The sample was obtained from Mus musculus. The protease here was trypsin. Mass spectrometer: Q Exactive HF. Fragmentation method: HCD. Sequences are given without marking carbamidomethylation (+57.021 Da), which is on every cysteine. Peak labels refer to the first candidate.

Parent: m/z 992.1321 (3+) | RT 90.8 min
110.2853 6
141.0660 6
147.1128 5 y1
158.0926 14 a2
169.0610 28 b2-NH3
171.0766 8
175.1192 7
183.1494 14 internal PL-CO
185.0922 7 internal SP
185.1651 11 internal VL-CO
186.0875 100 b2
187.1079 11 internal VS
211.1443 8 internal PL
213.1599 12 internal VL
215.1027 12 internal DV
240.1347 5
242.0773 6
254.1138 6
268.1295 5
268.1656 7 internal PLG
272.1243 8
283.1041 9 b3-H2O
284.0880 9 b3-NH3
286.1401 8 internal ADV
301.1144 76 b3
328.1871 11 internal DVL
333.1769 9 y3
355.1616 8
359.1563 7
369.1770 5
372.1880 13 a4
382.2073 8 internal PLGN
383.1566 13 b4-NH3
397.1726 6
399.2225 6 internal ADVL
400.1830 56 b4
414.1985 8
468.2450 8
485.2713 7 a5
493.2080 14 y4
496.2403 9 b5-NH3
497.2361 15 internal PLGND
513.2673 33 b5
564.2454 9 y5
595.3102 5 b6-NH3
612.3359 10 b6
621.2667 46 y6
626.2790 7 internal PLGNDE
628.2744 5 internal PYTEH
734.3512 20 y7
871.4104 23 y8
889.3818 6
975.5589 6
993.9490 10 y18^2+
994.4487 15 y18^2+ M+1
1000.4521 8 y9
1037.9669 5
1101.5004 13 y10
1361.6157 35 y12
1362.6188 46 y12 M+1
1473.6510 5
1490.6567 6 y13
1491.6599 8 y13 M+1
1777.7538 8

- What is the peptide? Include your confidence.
  NADVLVSTTSPLGNDEPYTEHIGACGEK
ID confidence: 99%
Also possible: n/a

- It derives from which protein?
  Calcium-activated chloride channel regulator 1 (Clca1, Q9D7Z6), residues 101 to 128.

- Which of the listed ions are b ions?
  b2, b3, b4, b5 and b6.

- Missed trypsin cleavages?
  Missed cleavages: none.

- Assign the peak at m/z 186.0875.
  The ion b2 accounts for m/z 186.0875: the first 2 residues (NA), charge 1+.